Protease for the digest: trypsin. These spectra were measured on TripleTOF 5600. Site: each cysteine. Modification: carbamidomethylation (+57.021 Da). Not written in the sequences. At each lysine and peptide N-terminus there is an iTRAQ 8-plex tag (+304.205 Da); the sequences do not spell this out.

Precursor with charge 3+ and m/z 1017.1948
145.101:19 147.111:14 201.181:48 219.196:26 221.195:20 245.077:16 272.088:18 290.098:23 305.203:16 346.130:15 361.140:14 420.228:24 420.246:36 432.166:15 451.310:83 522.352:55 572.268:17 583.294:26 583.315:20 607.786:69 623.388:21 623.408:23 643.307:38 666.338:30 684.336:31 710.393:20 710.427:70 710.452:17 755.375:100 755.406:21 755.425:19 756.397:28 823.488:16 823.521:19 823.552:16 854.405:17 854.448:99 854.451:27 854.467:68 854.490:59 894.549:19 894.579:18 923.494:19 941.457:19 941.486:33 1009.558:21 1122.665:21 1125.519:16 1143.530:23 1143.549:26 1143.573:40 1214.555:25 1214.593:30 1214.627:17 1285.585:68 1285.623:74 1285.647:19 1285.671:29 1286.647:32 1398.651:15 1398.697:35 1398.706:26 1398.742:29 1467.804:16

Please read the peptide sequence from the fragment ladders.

Charge 3+ and m/z 1017.1948 put the neutral mass of the precursor at 3048.563 Da.

y-ion ladder, read starting at the C-terminus, from H2O plus a proton (19.018):
y1 451.310: +432.292 = K(+304.21)
y2 522.352: +71.042 = A
y3 623.408: +101.056 = T
y4 710.427: +87.019 = S
y5 823.521: +113.094 = L/I
y6 894.549: +71.028 = A
y7 1009.558: +115.009 = D
Spacing between the final y ion and MH+: 2040.01 = a stretch of undetermined residues

With a proton (1.007) as the starting point, the b ladder from the N-terminus reads:
b1 420.246: +419.239 = D with the terminal +304.21
b2 583.294: +163.048 = Y
b3 684.336: +101.042 = T
b4 755.375: +71.039 = A
b5 854.451: +99.076 = V
b6 941.486: +87.035 = S
b8 1143.549: +202.063 = maybe A + M, or D + S; order not shown
b9 1214.593: +71.044 = A
b10 1285.623: +71.030 = A
b11 1398.706: +113.083 = L/I

The complement of y 1009.558 lies 642.31 from b 1398.706: a stretch of undetermined residues

From these steps alone: DYTAVS{202.063}AAL{642.31}DALSTAK. Leu and Ile weigh the same, so both are written L.

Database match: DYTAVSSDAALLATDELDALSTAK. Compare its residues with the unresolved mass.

202.063 Da is SD, whose residues add up to 202.059.
642.31 Da is LATDEL, whose residues add up to 642.322.
Peptide mass: 3048.596 Da (calculated).

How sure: confident
Ions assigned: b4 = 755.375, y1 = 451.310, b10 = 1285.623, y4 = 710.427, y2 = 522.352, b1 = 420.246, b6 = 941.486, b10 M+1 = 1286.647, b3 = 684.336, b3-H2O = 666.338, b9 = 1214.593, b5 = 854.451, b8 = 1143.549, b11 = 1398.706, b2 = 583.294, int(SSD) = 290.098, y3 = 623.408, y8 = 1122.665, y7 = 1009.558, y5 = 823.521, y6 = 894.549, b6-H2O = 923.494, int(SSD-H2O) = 272.088, int(DE) = 245.077, b8-H2O = 1125.519, y11 = 1467.804, int(TDE) = 346.130, int(SSDA) = 361.140